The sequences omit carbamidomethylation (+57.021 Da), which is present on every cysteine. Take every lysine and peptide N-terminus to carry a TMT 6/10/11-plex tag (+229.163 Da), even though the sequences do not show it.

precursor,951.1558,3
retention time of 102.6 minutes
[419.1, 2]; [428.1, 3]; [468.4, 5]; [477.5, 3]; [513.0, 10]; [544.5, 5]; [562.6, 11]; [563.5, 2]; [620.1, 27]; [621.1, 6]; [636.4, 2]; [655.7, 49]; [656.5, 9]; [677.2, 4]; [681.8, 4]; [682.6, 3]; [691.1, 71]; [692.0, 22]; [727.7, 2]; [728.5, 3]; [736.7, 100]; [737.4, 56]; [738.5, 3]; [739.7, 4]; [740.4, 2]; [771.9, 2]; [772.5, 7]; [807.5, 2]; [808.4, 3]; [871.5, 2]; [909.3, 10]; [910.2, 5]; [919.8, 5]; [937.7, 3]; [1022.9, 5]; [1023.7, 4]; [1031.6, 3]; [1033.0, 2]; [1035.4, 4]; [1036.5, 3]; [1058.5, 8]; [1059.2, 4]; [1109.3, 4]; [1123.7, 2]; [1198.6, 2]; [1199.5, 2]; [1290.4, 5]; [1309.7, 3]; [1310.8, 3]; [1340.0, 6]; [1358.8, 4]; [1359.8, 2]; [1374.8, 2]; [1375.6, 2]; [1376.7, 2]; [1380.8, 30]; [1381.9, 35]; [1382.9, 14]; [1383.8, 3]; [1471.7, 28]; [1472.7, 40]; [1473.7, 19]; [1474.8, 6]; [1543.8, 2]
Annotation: 477.5: b7(2+) | 513.0: b8(2+) | 562.6: b9(2+) | 620.1: b10(2+) | 636.4: y5 | 655.7: b11(2+) | 691.1: b12(2+) | 736.7: y14(2+) | 771.9: y15(2+) | 807.5: y16(2+) | 808.4: y7 | 909.3: b16(2+) | 937.7: b17(2+) | 1022.9: b19(2+) | 1058.5: b20(2+) | 1123.7: b9 | 1198.6: y24(2+) | 1309.7: b11 | 1374.8: y13 | 1380.8: b12 | 1471.7: y14
Top candidate: LLSHSSVAVDAAPPNQGGLATCSDVR - 99%
Molecular formula: C117[13C]4H200N35[15N]O41S | Calculated monoisotopic mass: 2850.4497 Da | Bonds covered: 13 of 25 | Species: Homo sapiens | Observed mass: 2850.446 Da | Order not fixed by the main ion series: L1-L2, S3-V7, P14-Q16, G18-L19, C22-R26

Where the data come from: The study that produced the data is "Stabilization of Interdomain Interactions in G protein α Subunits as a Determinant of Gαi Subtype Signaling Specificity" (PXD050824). The biological material was derived from Homo sapiens. Proteins were cut into peptides with trypsin. Fragment spectra were generated by CID and measured on Orbitrap Fusion. MS2 resolution: low (0.5 m/z tolerance).